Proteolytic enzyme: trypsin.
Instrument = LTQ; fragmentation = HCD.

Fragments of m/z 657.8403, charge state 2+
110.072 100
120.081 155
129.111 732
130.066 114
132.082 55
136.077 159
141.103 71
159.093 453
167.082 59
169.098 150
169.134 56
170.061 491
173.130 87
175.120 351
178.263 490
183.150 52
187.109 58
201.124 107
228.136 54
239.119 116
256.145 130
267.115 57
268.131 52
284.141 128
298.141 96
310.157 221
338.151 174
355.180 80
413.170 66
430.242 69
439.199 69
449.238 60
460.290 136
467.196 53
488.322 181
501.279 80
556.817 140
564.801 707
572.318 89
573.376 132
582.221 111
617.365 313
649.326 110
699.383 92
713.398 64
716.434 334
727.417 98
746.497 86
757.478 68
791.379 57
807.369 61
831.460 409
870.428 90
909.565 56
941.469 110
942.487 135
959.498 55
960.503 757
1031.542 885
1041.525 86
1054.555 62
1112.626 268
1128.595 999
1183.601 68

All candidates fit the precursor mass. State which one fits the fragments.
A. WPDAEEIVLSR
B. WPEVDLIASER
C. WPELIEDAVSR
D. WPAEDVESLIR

WPAEDVESLIR, candidate D.

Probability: 0.99
Labelled peaks: 1128.595 = y10; 1031.542 = y9; 960.503 = y8; 564.801 = y10^2; 159.093 = Imm-W; 831.460 = y7; 175.120 = y1; 716.434 = y6; 617.365 = y5; 488.322 = y4; 169.098 = internal PA; 942.487 = y8-18; 256.145 = a2; 284.141 = b2; 649.326 = p-17^2; 201.124 = internal SL; 298.141 = internal PAE; 173.130 = internal SL-28; 355.180 = b3; 141.103 = internal PA-28; 413.170 = internal PAED